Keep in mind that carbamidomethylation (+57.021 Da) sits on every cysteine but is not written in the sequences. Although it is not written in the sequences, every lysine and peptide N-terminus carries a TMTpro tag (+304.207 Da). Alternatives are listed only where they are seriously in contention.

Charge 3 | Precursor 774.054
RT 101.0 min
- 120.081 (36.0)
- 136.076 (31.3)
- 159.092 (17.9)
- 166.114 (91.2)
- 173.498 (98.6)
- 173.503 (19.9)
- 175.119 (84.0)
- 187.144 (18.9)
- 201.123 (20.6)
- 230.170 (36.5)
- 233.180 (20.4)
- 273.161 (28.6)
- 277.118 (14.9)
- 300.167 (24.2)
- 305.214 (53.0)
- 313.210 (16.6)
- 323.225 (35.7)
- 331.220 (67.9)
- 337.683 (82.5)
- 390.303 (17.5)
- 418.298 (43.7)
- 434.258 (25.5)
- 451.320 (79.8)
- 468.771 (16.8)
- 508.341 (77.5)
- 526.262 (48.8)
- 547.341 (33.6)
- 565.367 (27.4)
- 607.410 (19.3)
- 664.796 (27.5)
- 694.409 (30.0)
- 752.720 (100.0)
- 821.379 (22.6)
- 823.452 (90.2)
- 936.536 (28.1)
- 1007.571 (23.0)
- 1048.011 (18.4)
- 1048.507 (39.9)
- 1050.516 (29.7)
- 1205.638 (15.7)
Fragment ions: {"y1 +R": 175.119, "y2 +R": 331.220, "y2(2+)": 166.114, "y4(2+) +VD": 273.161, "y5(2+) +E": 337.683, "y8(2+) +VYD": 526.262, "b1 +L": 418.298, "b2 +F": 565.367, "b3 +E": 694.409, "b4 +E": 823.452, "b5 +L": 936.536, "b6 +A": 1007.571, "y2-H2O": 313.210, "b8-CH4SO": 1205.638, "a1": 390.303, "prec-CH4SO(3+)": 752.720, "FE internal": 277.118, "imm. F": 120.081, "imm. Y": 136.076, "whole tag": 305.214}
Best match: LFEELAM[Oxidation]DVYDEVDRR, probability 0.99
Chemical formula: C95[13C]7H159N23[15N]2O34S | Calculated mass: 2319.1378 Da | Matched intensity: 58% | Backbone bonds with an ion: 11 of 15 | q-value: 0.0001 | Stretches of unproven order: M7-D8, V9-D11, V13-D14

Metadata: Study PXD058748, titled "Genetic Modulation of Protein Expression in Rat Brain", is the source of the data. This one is from Rattus norvegicus. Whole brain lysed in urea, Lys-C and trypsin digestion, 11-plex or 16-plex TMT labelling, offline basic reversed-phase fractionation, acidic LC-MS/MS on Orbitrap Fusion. Recorded for this sample: material: whole brain. Protease for the digest: trypsin. The peptide ions were fragmented by HCD; the mass spectrometer was Orbitrap Fusion.